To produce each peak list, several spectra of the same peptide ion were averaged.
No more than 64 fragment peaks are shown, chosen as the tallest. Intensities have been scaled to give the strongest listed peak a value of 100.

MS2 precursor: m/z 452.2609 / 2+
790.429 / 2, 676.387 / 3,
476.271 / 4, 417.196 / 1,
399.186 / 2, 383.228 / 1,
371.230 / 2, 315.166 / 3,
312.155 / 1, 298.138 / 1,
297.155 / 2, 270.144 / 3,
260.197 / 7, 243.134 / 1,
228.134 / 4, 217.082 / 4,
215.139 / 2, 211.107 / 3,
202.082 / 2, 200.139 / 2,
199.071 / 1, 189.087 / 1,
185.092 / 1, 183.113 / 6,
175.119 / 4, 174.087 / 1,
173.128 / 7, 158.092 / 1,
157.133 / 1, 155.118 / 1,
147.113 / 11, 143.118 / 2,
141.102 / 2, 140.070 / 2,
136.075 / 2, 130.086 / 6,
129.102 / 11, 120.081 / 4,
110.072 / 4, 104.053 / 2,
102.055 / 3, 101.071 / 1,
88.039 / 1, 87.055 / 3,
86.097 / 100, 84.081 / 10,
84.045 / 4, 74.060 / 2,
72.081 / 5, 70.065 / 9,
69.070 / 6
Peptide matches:
#1 INSLSEIK (confidence 0.99)
PTMs: none | Molecular formula: C39H70N10O14 | Backbone bonds with an ion: 6 of 7 | Source protein: Transcriptional regulator GadE (gadE, P63204) | Residues: 27-34 | Organism: Escherichia coli | Order not fixed by the main ion series: S5-E6
Identified fragments:
84.045  Imm-E-H2O
84.081  Imm-K-NH3
86.097  Imm-L/I
87.055  Imm-N
102.055  Imm-E
129.102  y1-H2O+
130.086  y1-NH3+
147.113  y1+
174.087  int(NS-CO)
189.087  int(SE-CO)
199.071  int(SE-H2O)
200.139  a2+
202.082  int(NS)
211.107  b2-NH3+
215.139  int(EI-CO)
217.082  int(SE)
228.134  b2+
243.134  int(EI)
260.197  y2+
297.155  b3-H2O+
298.138  b3-NH3+
315.166  b3+
371.230  y3-H2O+
417.196  int(SLSE)
476.271  y4+
676.387  y6+
790.429  y7+

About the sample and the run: This one is from Escherichia coli. How were the ions fragmented? By HCD.